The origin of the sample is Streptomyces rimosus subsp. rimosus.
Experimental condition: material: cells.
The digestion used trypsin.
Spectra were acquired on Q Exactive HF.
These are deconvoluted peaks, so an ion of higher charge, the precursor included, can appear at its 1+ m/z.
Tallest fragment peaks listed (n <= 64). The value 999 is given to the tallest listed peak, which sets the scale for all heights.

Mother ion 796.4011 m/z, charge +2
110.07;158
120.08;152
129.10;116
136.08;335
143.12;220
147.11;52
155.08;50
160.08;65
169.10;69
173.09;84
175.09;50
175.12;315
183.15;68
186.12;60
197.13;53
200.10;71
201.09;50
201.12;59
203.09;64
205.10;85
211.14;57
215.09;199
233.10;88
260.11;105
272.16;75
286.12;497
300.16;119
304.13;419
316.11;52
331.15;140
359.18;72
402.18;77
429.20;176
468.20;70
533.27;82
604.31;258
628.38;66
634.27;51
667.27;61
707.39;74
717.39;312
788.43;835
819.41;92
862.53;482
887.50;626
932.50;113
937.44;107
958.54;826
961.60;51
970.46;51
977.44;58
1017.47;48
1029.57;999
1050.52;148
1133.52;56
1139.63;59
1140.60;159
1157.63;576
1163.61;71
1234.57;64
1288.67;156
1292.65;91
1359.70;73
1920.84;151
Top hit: MTAMQAAVALAQTER (0.99)
Molecular formula: C65H114N20O22S2
Calculated mass: 1590.7858 Da
Error: +1.2 ppm
Explained intensity: 65%
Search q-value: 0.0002
Protein match: dTDP-3-amino-3,6-dideoxy-alpha-D-galactopyranose transaminase (fdtB1, A0ABY3YU53)
Protein positions: 222-236
Species: Streptomyces rimosus
Labelled peaks:
TA-H2O internal 155.08
TA internal 173.09
AM-CO internal 175.09
y1 175.12
QA internal 200.10
AM internal 203.09
a2 205.10
b2-H2O 215.09
b2 233.10
MQ internal 260.11
b3-H2O 286.12
b3 304.13
AMQ internal 331.15
AMQA internal 402.18
y4 533.27
y5 604.31
b6 634.27
y6 717.39
y7 788.43
y8 887.50
y9 958.54
y10 1029.57
y11-H2O 1139.63
y11-NH3 1140.60
y11 1157.63
y12 1288.67
y13 1359.70